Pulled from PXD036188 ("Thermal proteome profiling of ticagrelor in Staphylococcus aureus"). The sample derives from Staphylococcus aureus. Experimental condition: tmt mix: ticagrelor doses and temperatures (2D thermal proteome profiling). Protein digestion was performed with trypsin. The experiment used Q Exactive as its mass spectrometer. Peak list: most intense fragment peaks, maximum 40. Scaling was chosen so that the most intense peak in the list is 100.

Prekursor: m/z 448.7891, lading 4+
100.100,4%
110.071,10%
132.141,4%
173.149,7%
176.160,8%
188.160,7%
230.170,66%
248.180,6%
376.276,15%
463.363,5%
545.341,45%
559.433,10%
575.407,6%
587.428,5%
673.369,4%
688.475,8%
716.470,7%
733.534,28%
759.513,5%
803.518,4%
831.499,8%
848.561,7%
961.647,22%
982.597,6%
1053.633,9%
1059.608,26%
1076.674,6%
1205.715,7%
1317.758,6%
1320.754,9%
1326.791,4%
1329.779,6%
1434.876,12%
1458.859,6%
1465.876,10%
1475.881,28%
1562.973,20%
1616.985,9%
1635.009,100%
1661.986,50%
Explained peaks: {"376.276": "y1", "733.534": "y2", "848.561": "y3", "961.647": "y4", "1076.674": "y5", "1205.715": "y6", "587.428": "b1", "716.470": "b2", "831.499": "b3", "1059.608": "b5", "559.433": "a1", "688.475": "a2", "230.170": "intact tag"}
Candidates:
  (+229.16)-K(+229.16)EDIDK(+229.16)K(+229.16) [very strong, 99%]
Chemical formula: C69[13C]16H146N14[15N]4O22
Monoisotopic mass: 1791.1277 Da
Matched intensity: 36%
Backbone bonds with an ion: 6 of 6
Protein match: Dihydrolipoyllysine-residue succinyltransferase component of 2-oxoglutarate dehydrogenase complex (odhB, Q99U75)
Taxon: Staphylococcus aureus